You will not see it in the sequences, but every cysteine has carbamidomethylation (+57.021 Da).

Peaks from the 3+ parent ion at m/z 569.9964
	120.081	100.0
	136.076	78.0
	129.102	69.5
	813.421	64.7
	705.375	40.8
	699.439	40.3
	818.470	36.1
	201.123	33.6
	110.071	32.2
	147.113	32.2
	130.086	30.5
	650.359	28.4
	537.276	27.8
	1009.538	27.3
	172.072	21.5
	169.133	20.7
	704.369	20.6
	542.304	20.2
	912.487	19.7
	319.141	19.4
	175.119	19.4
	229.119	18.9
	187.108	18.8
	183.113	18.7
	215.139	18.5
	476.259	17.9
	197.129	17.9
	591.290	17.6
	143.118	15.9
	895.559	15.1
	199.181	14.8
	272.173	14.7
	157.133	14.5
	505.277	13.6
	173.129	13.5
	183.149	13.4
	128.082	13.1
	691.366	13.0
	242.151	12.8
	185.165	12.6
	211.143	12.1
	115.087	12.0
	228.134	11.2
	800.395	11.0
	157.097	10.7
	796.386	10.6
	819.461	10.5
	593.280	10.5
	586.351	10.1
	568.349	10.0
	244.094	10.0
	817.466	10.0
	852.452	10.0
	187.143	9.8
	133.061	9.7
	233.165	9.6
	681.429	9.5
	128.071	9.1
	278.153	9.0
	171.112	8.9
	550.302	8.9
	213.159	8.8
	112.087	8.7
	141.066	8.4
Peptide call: KASVVTLPVYLNFTR
Match confidence: confident
Modifications: none; Formula: C80H130N20O21; Theoretical neutral mass: 1706.9719 Da; Intensity explained: 38%; Bonds covered: 7 of 14; Residues the ladder does not order: K1-T6, N12-T14
What each peak is:
	120.081	100.0 [imm(F)]
	136.076	78.0 [imm(Y)]
	129.102	69.5 [?]
	813.421	64.7 [y6]
	705.375	40.8 [?]
	699.439	40.3 [b7]
	818.470	36.1 [?]
	201.123	33.6 [?]
	110.071	32.2 [?]
	147.113	32.2 [?]
	130.086	30.5 [?]
	650.359	28.4 [y5]
	537.276	27.8 [y4]
	1009.538	27.3 [y8]
	172.072	21.5 [?]
	169.133	20.7 [?]
	704.369	20.6 [?]
	542.304	20.2 [?]
	912.487	19.7 [y7]
	319.141	19.4 [?]
	175.119	19.4 [y1]
	229.119	18.9 [?]
	187.108	18.8 [?]
	183.113	18.7 [b2-17]
	215.139	18.5 [?]
	476.259	17.9 [?]
	197.129	17.9 [?]
	591.290	17.6 [?]
	143.118	15.9 [?]
	895.559	15.1 [b9]
	199.181	14.8 [?]
	272.173	14.7 [?]
	157.133	14.5 [?]
	505.277	13.6 [y8^2]
	173.129	13.5 [?]
	183.149	13.4 [?]
	128.082	13.1 [?]
	691.366	13.0 [?]
	242.151	12.8 [?]
	185.165	12.6 [?]
	211.143	12.1 [?]
	115.087	12.0 [?]
	228.134	11.2 [?]
	800.395	11.0 [?]
	157.097	10.7 [?]
	796.386	10.6 [y6-17]
	819.461	10.5 [?]
	593.280	10.5 [?]
	586.351	10.1 [b6]
	568.349	10.0 [b6-18]
	244.094	10.0 [?]
	817.466	10.0 [?]
	852.452	10.0 [?]
	187.143	9.8 [?]
	133.061	9.7 [?]
	233.165	9.6 [?]
	681.429	9.5 [b7-18]
	128.071	9.1 [?]
	278.153	9.0 [?]
	171.112	8.9 [?]
	550.302	8.9 [?]
	213.159	8.8 [?]
	112.087	8.7 [imm(R-17)]
	141.066	8.4 [?]

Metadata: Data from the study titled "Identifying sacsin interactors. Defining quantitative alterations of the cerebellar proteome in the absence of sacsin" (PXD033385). Species listed for the study: Homo sapiens and Mus musculus. Experimental condition: strain: C57BL/6; material: cerebellum; genotype: Sacs knockout; extract: whole tissue lysate (8 M urea); method: Orbitrap Exploris 480. Digested with trypsin. Fragment ions were generated by HCD.